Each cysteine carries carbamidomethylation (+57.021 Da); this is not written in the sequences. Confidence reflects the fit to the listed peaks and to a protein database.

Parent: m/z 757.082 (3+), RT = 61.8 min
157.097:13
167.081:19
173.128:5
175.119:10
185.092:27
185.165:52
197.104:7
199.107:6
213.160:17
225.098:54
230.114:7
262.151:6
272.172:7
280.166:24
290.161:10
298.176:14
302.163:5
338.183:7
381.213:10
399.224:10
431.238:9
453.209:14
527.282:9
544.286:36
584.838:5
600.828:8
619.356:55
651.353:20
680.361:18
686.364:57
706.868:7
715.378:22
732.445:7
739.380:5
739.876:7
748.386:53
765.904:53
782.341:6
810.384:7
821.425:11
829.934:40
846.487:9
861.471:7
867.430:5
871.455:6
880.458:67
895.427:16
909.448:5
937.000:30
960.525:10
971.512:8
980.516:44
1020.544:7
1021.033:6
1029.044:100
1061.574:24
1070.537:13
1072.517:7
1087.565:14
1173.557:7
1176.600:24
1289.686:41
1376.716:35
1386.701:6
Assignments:
- 175.119: y(1)+
- 272.172: y(2)+
- 861.471: y(8)+
- 431.238: y(8)++
- 1087.565: y(10)+
- 544.286: y(10)++
- 600.828: y(11)++
- 651.353: y(12)++
- 715.378: y(13)++
- 765.904: y(14)++
- 829.934: y(15)++
- 880.458: y(16)++
- 937.000: y(17)++
- 980.516: y(18)++
- 1029.044: y(19)++
- 686.364: y(19)+++
- 213.160: b(2)+
- 1070.537: y(10)-NH3+
- 706.868: y(13)-NH3++
- 821.425: y(15)-NH3++
- 871.455: y(16)-H2O++
- 971.512: y(18)-H2O++
- 185.165: a(2)+
- 157.097: int PS-CO
- 167.081: int PS-H2O
- 185.092: int PS
- 230.114: int TQ
- 280.166: int PSL-H2O
- 298.176: int PSL
- 399.224: int PSLT
- 527.282: int PSLTQ
Leading candidate: LVPSLTQTQTIPEGTGAFRPR
Certainty: 0.99
Competing matches: nothing close
Modified residues: none
Molecular formula: C100H165N29O31
Calculated mass: 2268.2226 Da
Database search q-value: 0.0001
Source protein: Polyketide synthase type I (MXAN_4300, Q1D4E8)
Position in protein: 1028-1048
Stretches of unproven order: L1-V2, P12-E13, G14-R19

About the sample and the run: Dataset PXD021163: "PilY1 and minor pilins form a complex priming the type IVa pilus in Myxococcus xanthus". The sample analysed here came from Myxococcus xanthus DK 1622. The protease used was trypsin. Mass spectrometer used: Q Exactive.